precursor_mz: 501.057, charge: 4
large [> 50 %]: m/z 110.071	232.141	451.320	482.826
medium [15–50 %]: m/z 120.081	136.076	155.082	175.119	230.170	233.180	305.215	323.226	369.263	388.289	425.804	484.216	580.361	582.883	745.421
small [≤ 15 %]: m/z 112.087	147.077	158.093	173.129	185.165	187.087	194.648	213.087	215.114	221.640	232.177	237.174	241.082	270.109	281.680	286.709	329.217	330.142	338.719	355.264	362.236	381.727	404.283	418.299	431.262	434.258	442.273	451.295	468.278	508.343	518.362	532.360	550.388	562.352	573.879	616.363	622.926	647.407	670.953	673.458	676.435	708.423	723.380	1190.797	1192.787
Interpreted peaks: 451.320 (y1 +K[+304.2071]), 580.361 (y2 +E), 708.423 (y3 +Q), 369.263 (b1²⁺ +[+304.2071]-K[+304.2071]), 425.804 (b2²⁺ +L), 482.826 (b3²⁺ +N), 532.360 (b4²⁺ +V), 582.883 (b5²⁺ +T), 647.407 (b6²⁺ +E), 562.352 (y2-H2O), 281.680 (y2-H2O²⁺), 573.879 (b5-H2O²⁺), 305.215 (tag ion)
Proposed sequence: [+304.2071]-K[+304.2071]LNVTEQEK[+304.2071]
Match confidence: 99%
Chemical formula: C70[13C]21H156N16[15N]6O26
Calculated monoisotopic mass: 2000.2088 Da
Explained intensity: 29%
Bond coverage: 8 of 8
Taxon: Homo sapiens
Residues the ladder does not order: none

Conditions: The sample was sourced from Homo sapiens. Sample details: strain: LNCaP; material: nuclear lysate. Digestion of the proteins employed trypsin. Run on Orbitrap Exploris 480, fragmented with HCD.